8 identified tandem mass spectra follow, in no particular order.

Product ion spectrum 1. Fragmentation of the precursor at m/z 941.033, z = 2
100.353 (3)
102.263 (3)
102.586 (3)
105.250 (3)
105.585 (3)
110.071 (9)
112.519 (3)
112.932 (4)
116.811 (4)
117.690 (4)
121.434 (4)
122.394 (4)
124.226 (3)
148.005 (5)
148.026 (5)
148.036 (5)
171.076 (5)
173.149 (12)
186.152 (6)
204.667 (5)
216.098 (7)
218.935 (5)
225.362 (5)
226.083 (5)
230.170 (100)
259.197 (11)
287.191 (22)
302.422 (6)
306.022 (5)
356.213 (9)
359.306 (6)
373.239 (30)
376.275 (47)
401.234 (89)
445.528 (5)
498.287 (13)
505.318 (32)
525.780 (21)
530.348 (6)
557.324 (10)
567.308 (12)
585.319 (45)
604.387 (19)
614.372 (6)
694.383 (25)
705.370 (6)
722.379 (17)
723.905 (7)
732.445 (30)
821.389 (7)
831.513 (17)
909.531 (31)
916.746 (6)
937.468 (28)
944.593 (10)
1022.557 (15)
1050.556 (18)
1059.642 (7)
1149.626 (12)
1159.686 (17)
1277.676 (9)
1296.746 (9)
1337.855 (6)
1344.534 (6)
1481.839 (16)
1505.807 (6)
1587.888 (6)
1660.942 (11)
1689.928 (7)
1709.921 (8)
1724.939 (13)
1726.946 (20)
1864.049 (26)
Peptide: (+229.16)-GNPSHTNLVQVEK(+229.16)
Certainty: very high, 99%
Molecular formula: C76[13C]8H139N21[15N]2O25
Bond coverage: 11 of 12
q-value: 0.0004
Peak labels:
imm H	110.071
internal TN	216.098
whole tag	230.170
a1	259.197
b1	287.191
a2	373.239
y1	376.275
b2	401.234
b3	498.287
y2	505.318
b8++	525.780
a4	557.324
b4-H2O	567.308
b4	585.319
y3	604.387
a5	694.383
b5	722.379
y4	732.445
y5	831.513
b7	937.468
y6	944.593
a8	1022.557
b8	1050.556
b9	1149.626
y8	1159.686
b10	1277.676
y9	1296.746

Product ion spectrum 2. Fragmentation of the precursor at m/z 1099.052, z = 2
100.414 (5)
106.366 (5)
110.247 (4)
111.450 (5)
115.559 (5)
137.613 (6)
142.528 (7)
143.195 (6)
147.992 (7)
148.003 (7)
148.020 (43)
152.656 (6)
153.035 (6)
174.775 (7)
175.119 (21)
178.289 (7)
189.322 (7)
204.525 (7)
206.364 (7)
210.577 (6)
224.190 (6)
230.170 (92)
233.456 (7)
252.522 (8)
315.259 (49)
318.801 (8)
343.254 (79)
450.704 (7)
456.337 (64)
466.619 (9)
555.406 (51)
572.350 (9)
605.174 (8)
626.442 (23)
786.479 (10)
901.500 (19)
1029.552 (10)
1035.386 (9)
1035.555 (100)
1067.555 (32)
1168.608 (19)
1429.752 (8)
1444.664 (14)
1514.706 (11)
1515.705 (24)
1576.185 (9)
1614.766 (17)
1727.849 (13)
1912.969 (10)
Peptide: (+229.16)-IIVAC(+57.02)DAGM(+15.99)GSSAM(+15.99)GAGVLR
Certainty: high, 90%
Molecular formula: C87[13C]4H158N25[15N]O30S3
Bond coverage: 9 of 19
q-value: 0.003
Peak labels:
y1	175.119
whole tag	230.170
a1	315.259
b1	343.254
b2	456.337
b3	555.406
y6	572.350
b4	626.442
b5	786.479
b6	901.500
b8	1029.552

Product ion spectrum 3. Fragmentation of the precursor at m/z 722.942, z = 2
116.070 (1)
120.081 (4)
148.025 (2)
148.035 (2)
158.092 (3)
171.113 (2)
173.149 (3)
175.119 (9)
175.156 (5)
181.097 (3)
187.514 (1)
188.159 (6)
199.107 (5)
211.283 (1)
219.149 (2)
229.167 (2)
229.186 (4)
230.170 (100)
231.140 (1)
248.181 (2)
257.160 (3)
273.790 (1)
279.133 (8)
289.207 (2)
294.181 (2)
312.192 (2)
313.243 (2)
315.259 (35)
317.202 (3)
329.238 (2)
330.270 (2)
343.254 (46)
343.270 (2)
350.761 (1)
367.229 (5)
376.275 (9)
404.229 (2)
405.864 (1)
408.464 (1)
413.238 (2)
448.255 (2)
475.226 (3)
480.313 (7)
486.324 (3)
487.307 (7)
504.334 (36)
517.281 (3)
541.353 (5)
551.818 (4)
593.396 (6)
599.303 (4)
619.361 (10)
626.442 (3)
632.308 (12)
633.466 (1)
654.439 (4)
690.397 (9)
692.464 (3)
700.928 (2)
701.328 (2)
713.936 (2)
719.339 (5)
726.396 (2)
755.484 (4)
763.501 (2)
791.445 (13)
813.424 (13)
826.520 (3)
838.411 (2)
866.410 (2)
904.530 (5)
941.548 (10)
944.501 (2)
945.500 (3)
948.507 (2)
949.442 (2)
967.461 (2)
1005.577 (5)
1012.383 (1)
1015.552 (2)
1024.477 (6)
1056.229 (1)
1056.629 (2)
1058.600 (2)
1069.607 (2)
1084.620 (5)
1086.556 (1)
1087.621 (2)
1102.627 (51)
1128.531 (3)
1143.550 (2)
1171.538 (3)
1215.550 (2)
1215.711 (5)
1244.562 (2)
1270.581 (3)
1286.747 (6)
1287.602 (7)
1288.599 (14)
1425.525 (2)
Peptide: (+229.16)-LPTLTADQK(+229.16)
Certainty: very high, 99%
Molecular formula: C59[13C]8H115N13[15N]2O19
Bond coverage: 8 of 8
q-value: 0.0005
Peak labels:
internal PT-CO	171.113
internal PT-H2O	181.097
internal PT	199.107
whole tag	230.170
internal PTL-H2O	294.181
internal PTL	312.192
a1	315.259
b1	343.254
y1	376.275
internal PTLT	413.238
y2-H2O	486.324
y2-NH3	487.307
y2	504.334
b3	541.353
y8++	551.818
internal PTLTAD	599.303
y3	619.361
a4	626.442
b4	654.439
y4	690.397
prec-H2O++	713.936
b5	755.484
y5	791.445
b6	826.520
y6	904.530
b7	941.548
y7	1005.577
b8	1069.607
y8-H2O	1084.620
y8	1102.627

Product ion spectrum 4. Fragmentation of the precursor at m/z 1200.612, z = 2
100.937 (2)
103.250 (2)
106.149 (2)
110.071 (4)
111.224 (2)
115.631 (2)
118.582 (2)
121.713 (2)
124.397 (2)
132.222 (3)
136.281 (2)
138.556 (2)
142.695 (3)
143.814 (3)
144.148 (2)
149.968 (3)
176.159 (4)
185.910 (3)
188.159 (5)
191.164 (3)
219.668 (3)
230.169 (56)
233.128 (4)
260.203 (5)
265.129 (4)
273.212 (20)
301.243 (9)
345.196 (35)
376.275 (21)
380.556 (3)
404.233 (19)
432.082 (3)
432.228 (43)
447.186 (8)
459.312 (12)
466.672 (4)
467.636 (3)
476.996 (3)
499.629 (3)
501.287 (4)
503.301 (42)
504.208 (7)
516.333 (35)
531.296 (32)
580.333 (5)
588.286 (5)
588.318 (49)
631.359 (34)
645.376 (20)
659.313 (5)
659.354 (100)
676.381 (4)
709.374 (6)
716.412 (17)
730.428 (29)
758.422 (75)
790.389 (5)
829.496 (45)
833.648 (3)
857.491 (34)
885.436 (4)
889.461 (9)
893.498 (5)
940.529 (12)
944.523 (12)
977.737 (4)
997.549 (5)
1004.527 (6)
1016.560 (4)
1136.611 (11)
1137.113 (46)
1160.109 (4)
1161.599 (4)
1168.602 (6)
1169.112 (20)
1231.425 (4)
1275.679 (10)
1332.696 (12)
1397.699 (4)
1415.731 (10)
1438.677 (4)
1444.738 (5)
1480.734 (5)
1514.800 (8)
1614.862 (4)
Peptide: (+229.16)-DSVGAVVM(+15.99)GPYADLAEGM(+15.99)K(+229.16)
Certainty: very high, 99%
Molecular formula: C98[13C]8H172N22[15N]2O34S2
Bond coverage: 12 of 18
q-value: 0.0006
Peak labels:
whole tag	230.169
b1	345.196
y1	376.275
a2	404.233
b2	432.228
internal PYAD	447.186
y2-CH4SO	459.312
a3	503.301
y3-CH4SO	516.333
b3	531.296
y3	580.333
b4	588.318
a5	631.359
y4-CH4SO	645.376
b5	659.354
y4	709.374
y5-CH4SO	716.412
a6	730.428
b6	758.422
a7	829.496
b7	857.491
y6	893.498
b8-CH4SO	940.529
y7-CH4SO	944.523
b9-CH4SO	997.549
b8	1004.527
y10-CH4SO	1275.679
y11-CH4SO	1332.696

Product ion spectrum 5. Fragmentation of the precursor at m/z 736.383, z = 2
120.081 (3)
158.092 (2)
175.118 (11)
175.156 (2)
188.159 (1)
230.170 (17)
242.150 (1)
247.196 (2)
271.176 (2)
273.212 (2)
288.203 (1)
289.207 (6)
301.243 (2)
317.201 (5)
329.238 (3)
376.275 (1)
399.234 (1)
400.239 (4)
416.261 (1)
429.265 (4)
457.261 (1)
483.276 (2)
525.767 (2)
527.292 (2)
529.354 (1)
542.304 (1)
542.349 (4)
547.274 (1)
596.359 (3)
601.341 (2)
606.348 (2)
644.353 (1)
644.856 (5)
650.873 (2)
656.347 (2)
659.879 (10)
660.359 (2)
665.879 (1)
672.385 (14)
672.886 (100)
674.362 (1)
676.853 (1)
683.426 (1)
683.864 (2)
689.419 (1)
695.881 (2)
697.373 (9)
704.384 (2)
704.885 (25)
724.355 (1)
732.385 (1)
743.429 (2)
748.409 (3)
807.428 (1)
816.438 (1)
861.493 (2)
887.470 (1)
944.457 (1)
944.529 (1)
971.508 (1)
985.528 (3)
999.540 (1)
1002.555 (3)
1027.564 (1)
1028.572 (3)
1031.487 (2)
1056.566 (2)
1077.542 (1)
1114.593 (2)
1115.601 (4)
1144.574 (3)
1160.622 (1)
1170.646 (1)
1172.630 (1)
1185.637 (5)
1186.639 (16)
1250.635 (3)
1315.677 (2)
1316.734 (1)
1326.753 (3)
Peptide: (+229.16)-SM(+15.99)M(+15.99)IFGQGAIR
Certainty: high, 90%
Molecular formula: C60[13C]4H107N16[15N]O18S2
Bond coverage: 7 of 10
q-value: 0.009
Peak labels:
imm F	120.081
y1-NH3	158.092
y1	175.118
whole tag	230.170
y2-NH3	271.176
y2	288.203
a1	289.207
b1	317.201
y4-NH3	399.234
b2-CH4SO	400.239
y4	416.261
y5-NH3	527.292
b3-CH4SO	547.274
y6	601.341
b4-CH4SO	660.359
prec-CH4SO++	704.384
b4	724.355
y7	748.409
b5-CH4SO	807.428
y8	861.493
y9-CH4SO	944.529

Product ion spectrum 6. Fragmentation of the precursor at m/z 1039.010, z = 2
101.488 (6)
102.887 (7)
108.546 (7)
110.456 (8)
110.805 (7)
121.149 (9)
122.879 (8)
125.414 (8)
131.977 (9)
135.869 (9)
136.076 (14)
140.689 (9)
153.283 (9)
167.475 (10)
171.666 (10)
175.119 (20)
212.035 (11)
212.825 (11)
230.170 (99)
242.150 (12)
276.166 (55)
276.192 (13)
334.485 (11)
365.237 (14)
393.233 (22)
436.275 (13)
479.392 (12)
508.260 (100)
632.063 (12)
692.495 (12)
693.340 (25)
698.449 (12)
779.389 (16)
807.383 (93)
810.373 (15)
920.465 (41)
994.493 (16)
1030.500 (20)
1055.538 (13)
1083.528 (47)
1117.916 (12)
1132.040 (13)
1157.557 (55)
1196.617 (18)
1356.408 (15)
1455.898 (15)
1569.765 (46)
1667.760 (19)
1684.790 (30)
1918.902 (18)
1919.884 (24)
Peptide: (+229.16)-YDANNIYLAANYGETR
Certainty: very high, 99%
Molecular formula: C89[13C]4H138N23[15N]O30
Bond coverage: 10 of 15
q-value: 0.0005
Peak labels:
imm Y	136.076
y1	175.119
whole tag	230.170
y2	276.166
a1	365.237
b1	393.233
b2	508.260
b4	693.340
a5	779.389
b5	807.383
y7	810.373
b6	920.465
y9	994.493
prec-NH3++	1030.500
a7	1055.538
b7	1083.528
y10	1157.557
b8	1196.617
y14	1569.765
y15-NH3	1667.760
y15	1684.790

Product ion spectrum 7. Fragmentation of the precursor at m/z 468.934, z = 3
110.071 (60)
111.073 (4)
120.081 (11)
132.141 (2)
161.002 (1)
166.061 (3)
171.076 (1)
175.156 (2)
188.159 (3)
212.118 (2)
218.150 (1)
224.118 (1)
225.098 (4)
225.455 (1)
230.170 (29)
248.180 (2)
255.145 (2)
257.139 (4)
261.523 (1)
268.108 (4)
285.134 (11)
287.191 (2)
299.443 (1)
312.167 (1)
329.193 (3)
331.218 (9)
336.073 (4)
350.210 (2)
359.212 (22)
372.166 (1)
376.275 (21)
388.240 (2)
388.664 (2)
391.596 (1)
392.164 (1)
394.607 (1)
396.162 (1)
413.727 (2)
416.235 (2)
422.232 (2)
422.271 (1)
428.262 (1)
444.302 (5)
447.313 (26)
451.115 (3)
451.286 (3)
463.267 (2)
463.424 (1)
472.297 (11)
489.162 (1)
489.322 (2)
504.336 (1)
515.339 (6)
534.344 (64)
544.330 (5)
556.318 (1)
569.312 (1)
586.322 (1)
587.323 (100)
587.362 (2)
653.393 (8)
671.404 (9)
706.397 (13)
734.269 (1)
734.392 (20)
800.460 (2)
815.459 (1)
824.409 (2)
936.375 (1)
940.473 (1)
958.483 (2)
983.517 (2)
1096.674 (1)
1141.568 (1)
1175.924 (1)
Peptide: (+229.16)-EIDFHSAK(+229.16)
Certainty: very high, 99%
Molecular formula: C58[13C]8H103N13[15N]2O18
Bond coverage: 7 of 7
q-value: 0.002
Peak labels:
imm H	110.071
imm H 13C	111.073
imm F	120.081
internal HS	225.098
whole tag	230.170
internal FH-CO	257.139
internal FH	285.134
a1	331.218
b1	359.212
internal FHS	372.166
y1	376.275
a2	444.302
y2	447.313
b2	472.297
y3	534.344
b3-H2O	569.312
b3	587.323
y4-H2O	653.393
y4	671.404
a4	706.397
b4	734.392
y5-H2O	800.460
b6-H2O	940.473
b6	958.483

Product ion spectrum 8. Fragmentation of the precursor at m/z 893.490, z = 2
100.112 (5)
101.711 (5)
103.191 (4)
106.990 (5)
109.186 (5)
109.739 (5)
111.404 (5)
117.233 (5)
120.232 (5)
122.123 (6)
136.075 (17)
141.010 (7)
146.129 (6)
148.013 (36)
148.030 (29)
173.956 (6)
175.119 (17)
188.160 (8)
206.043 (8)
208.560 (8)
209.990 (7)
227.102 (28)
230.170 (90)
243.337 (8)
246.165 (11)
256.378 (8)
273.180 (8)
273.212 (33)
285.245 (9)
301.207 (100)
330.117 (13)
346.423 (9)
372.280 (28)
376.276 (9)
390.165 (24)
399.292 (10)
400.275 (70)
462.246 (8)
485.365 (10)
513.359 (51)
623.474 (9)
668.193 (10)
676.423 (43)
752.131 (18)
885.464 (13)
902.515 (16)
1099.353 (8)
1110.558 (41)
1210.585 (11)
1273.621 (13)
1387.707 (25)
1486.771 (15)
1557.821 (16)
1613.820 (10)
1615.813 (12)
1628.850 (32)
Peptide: (+229.16)-AVLYPEYVQTFAR
Certainty: very high, 99%
Molecular formula: C82[13C]4H129N18[15N]O22
Bond coverage: 6 of 12
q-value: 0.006
Peak labels:
imm Y	136.075
y1	175.119
internal PE	227.102
whole tag	230.170
a1	273.212
b1	301.207
a2	372.280
internal YPE	390.165
b2	400.275
a3	485.365
b3	513.359
b4	676.423
b6	902.515
y9	1110.558
y10	1273.621

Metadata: The proteins were cleaved with trypsin. Which instrument? Orbitrap Fusion Lumos.